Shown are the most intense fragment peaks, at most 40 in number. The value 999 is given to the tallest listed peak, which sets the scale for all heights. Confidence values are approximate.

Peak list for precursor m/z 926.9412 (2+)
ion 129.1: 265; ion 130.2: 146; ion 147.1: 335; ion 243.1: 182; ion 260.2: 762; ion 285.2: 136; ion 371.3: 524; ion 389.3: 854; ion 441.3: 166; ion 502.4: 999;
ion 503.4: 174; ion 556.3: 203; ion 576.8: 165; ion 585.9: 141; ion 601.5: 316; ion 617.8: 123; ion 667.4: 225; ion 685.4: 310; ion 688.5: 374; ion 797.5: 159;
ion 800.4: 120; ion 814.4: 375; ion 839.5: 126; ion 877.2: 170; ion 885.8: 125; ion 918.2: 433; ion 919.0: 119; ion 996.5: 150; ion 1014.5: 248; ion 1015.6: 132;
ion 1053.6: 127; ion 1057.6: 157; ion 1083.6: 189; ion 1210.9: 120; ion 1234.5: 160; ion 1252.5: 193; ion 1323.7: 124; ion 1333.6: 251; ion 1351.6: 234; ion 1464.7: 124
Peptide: HFRDEELSC(triox)SVLELK (confidence 90%)
PTMs: trioxidation on C9
Molecular formula: C78H125N21O29S
Monoisotopic mass: 1851.8673 Da
Error: +0.3 ppm
Intensity explained: 82%
Bond coverage: 12 of 14
Observed mass: 1851.868 Da
Order not fixed by the main ion series: H1-F2, L7-S8
Fragment annotation: y1-H2O 129.1 | y1 147.1 | y2-NH3 243.1 | y2 260.2 | b2 285.2 | y3-H2O 371.3 | y3 389.3 | b3 441.3 | y4 502.4 | y4 isotope 503.4 | b4 556.3 | y5 601.5 | b5-H2O or b11-H2O^2+ 667.4 | b5 685.4 | y6 688.5 | b13^2+ or b6-NH3 797.5 | b6 814.4 | y7 839.5 | parent-H2O^2+ 918.2 | b8-H2O 996.5 | b8 1014.5 | b8 isotope 1015.6 | b10-H2O 1234.5 | b10 1252.5 | b11-H2O 1333.6 | b11 1351.6 | b12 1464.7

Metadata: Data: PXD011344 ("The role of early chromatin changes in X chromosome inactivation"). The sample was obtained from Mus musculus. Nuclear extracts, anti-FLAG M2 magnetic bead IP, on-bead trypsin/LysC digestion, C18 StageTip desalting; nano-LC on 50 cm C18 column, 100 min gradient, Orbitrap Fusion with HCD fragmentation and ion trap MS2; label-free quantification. Recorded for this sample: strain: TX1072 female embryonic stem cell line or derived clone; material: embryonic stem cell nuclear extract; extract: anti-FLAG immunoprecipitation, on-bead digest. The proteins were cleaved with trypsin. Spectra were acquired by HCD fragmentation; the instrument was Orbitrap Fusion. The fragment scans are low resolution (about ±0.5 m/z).